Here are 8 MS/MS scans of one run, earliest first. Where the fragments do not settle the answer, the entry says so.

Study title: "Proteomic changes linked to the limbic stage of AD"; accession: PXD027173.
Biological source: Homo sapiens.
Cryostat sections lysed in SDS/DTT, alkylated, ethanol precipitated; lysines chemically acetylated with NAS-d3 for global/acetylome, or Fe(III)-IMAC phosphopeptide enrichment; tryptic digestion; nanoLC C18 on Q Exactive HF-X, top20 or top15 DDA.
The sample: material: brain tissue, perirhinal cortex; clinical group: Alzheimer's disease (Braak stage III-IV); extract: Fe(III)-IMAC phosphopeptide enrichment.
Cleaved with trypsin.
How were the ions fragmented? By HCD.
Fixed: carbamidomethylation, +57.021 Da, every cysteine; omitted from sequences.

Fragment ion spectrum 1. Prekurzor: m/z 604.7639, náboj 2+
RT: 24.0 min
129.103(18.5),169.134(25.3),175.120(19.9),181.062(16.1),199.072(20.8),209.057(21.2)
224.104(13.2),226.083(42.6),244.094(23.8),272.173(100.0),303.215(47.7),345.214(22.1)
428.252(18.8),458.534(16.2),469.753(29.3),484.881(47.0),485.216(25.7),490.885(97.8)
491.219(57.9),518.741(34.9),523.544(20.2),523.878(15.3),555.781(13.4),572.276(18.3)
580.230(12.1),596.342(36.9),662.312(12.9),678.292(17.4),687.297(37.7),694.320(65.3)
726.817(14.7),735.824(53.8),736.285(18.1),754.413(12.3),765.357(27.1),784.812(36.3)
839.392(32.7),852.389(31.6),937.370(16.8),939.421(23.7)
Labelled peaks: 694.320 [y6] | 596.342 [y6-H3PO4] | 518.741 [y10²⁺] | 852.389 [y8] | 469.753 [y10-H3PO4²⁺] | 765.357 [y7] | 939.421 [y9] | 345.214 [y3] | 428.252 [y4-H3PO4] | 129.103 [y1-H2O] | 555.781 [precursor-H3PO4²⁺] | 754.413 [y8-H3PO4]
Best match: DGPSSAPAT(ph)PTK
Assignment confidence: 95%
Modifications: phosphorylation on T9

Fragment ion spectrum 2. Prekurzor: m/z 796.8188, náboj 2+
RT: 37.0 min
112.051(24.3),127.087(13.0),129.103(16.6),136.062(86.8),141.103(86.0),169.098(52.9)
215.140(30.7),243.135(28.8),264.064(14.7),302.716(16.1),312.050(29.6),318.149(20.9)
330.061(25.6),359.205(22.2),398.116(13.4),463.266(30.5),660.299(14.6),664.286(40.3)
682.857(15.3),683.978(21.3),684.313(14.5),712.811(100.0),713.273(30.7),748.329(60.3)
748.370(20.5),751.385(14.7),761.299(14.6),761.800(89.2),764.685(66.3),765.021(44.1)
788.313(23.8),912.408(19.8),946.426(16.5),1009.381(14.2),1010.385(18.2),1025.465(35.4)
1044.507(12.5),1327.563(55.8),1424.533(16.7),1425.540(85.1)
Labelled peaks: 141.103 [a2] | 169.098 [b2] | 359.205 [y3] | 1424.533 [y12] | 761.299 [y13²⁺] | 1009.381 [y8]
Best match: APPGCTPCPES(ph)PSR
Assignment confidence: 80%
Alternative assignments: APPGCT(ph)PCPESPSR (5%)
The fragments leave the site open.

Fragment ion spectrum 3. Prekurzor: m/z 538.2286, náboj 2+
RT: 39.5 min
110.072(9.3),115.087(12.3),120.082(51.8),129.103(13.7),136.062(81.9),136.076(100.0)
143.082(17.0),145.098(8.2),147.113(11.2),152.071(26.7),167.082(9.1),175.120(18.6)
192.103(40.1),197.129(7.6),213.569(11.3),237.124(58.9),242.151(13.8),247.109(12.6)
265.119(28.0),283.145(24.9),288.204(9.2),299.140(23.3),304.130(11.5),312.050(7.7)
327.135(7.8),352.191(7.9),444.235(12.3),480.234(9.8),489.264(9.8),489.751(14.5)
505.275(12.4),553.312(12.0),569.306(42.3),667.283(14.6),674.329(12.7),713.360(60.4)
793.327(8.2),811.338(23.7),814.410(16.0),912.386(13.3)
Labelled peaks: 136.076 [immonium Y] | 713.360 [y7-H3PO4] | 237.124 [a2] | 569.306 [y5-H3PO4] | 265.119 [b2] | 811.338 [y7] | 175.120 [y1] | 814.410 [y8-H3PO4] | 667.283 [y5] | 912.386 [y8] | 247.109 [b2-H2O] | 304.130 [b3-H2O] | 288.204 [y2] | 793.327 [y7-H2O]
Best match: YTGSPDS(ph)LR
Assignment confidence: 99%
Modifications: phosphorylation on S7

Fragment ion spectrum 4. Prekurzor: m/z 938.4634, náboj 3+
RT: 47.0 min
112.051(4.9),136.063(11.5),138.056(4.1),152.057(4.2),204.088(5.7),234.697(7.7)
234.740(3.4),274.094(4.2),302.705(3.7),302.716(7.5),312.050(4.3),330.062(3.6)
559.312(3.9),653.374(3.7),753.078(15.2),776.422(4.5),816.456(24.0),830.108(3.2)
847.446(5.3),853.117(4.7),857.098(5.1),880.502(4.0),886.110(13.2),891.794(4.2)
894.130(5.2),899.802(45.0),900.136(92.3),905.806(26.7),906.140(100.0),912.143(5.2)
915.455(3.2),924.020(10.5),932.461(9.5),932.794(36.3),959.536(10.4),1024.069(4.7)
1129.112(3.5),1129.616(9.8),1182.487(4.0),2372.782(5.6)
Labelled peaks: 932.794 [precursor-NH3³⁺] | 905.806 [precursor-H3PO4³⁺] | 816.456 [y16²⁺] | 924.020 [y18²⁺] | 959.536 [y19²⁺] | 932.461 [precursor-H2O³⁺] | 880.502 [y17²⁺] | 1182.487 [b12] | 653.374 [y6] | 1129.112 [y22²⁺]
Best match: ASSGSS(ph)PNQASKPGATLASQPRPPVQGR
Assignment confidence: 30%
Alternative assignments: ASSGS(ph)SPNQASKPGATLASQPRPPVQGR (10%); AS(ph)SGSSPNQASKPGATLASQPRPPVQGR (10%); ASS(ph)GSSPNQASKPGATLASQPRPPVQGR (10%); other (40%)
The fragments leave the site open.

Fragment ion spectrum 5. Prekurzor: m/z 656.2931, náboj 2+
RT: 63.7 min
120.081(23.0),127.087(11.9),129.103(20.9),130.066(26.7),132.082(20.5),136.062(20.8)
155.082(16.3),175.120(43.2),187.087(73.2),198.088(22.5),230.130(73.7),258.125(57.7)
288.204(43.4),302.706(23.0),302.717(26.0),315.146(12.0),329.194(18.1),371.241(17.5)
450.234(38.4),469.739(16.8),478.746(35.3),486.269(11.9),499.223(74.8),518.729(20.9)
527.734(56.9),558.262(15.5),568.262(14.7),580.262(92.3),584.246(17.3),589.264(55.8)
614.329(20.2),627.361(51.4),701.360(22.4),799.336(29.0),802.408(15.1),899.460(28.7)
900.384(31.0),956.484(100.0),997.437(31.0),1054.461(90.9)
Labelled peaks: 956.484 [y9-H3PO4] | 1054.461 [y9] | 499.223 [y8²⁺] | 230.130 [a2] | 258.125 [b2] | 527.734 [y9²⁺] | 288.204 [y2] | 175.120 [y1] | 450.234 [y8-H3PO4²⁺] | 478.746 [y9-H3PO4²⁺] | 900.384 [y7] | 997.437 [y8] | 799.336 [y6] | 899.460 [y8-H3PO4] | 701.360 [y6-H3PO4] | 518.729 [y9-H2O²⁺] | 614.329 [y5-H3PO4] | 371.241 [y3-H3PO4] | 584.246 [y4] | 155.082 [internal GP] | 802.408 [y7-H3PO4] | 315.146 [b3] | 127.087 [internal GP-CO] | 486.269 [y4-H3PO4]
Best match: AWGPTSQDT(ph)IR
Assignment confidence: 99%
Modifications: phosphorylation on T9

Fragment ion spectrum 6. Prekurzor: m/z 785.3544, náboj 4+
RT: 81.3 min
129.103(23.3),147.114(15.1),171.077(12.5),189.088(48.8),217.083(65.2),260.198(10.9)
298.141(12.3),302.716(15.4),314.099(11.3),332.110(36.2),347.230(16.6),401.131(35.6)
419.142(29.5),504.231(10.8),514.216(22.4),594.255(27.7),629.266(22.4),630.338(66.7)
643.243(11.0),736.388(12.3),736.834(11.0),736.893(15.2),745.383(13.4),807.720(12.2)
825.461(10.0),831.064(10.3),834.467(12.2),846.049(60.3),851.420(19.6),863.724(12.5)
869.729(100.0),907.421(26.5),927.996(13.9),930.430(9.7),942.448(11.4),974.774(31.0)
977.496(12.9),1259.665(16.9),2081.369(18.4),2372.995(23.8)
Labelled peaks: 869.729 [y24³⁺] | 630.338 [y11²⁺] | 217.083 [b2] | 846.049 [y23³⁺] | 189.088 [a2] | 332.110 [b3] | 401.131 [b4-H2O] | 974.774 [y27³⁺] | 419.142 [b4] | 907.421 [y25³⁺] | 129.103 [y1-H2O] | 514.216 [b5-H2O] | 851.420 [y15²⁺] | 1259.665 [y11] | 347.230 [y3] | 147.114 [y1] | 745.383 [y13²⁺] | 977.496 [y8] | 314.099 [b3-H2O] | 260.198 [y2]
Best match: SEDSIAGSGVEHST(ph)PDTEPGKEESWVSIK
Assignment confidence: 40%
Alternative assignments: SEDSIAGSGVEHS(ph)TPDTEPGKEESWVSIK (25%); SEDSIAGS(ph)GVEHSTPDTEPGKEESWVSIK (25%)
The fragments leave the site open.

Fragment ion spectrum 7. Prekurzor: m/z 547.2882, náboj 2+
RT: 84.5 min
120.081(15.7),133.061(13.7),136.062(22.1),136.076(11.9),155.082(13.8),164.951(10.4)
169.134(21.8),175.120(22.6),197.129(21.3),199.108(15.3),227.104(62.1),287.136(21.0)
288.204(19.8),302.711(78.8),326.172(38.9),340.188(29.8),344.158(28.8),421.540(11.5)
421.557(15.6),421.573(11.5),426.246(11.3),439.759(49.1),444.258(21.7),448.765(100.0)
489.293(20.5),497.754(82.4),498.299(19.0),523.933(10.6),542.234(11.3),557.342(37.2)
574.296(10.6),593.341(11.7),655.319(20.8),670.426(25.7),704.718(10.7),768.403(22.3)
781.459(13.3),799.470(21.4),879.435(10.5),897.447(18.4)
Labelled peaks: 448.765 [y8-H3PO4²⁺] | 497.754 [y8²⁺] | 227.104 [internal PE] | 326.172 [b3] | 557.342 [y5-H3PO4] | 340.188 [internal PEI] | 670.426 [y6-H3PO4] | 175.120 [y1] | 768.403 [y6] | 169.134 [a2] | 444.258 [y4-H3PO4] | 799.470 [y7-H3PO4] | 197.129 [b2] | 655.319 [y5] | 288.204 [y2] | 498.299 [precursor-H3PO4²⁺] | 897.447 [y7] | 199.108 [internal PE-CO] | 542.234 [y4] | 879.435 [y7-H2O]
Best match: VPEIISS(ph)IR
Assignment confidence: 60%
Alternative assignments: VPEIIS(ph)SIR (40%)
The fragments leave the site open.

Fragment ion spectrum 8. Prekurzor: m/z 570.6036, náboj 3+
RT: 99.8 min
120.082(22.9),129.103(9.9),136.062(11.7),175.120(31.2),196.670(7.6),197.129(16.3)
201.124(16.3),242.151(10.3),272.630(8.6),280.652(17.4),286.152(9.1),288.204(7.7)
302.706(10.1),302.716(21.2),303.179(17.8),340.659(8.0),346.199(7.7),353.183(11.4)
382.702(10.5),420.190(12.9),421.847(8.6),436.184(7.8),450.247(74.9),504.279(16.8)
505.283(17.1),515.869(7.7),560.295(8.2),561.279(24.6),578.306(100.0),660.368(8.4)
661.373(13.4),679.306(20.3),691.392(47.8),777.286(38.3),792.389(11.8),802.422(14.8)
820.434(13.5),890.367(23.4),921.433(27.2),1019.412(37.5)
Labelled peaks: 578.306 [y4] | 450.247 [y3] | 691.392 [y5] | 777.286 [b7] | 1019.412 [b9] | 175.120 [y1] | 921.433 [b9-H3PO4] | 561.279 [y4-NH3] | 890.367 [b8] | 120.082 [immonium F] | 679.306 [b7-H3PO4] | 303.179 [y2] | 802.422 [y6-H2O] | 820.434 [y6] | 792.389 [b8-H3PO4] | 242.151 [internal IQ] | 286.152 [y2-NH3] | 560.295 [y4-H2O] | 436.184 [b5-H3PO4] | 346.199 [y5²⁺]
Best match: (pyro)-QGS(ph)PTKDIEIQFQR
Assignment confidence: 85%
Alternative assignments: (pyro)-QGSPT(ph)KDIEIQFQR (15%)
The fragments leave the site open.
Modifications: cyclisation to pyroglutamate on the N-terminus and phosphorylation on S3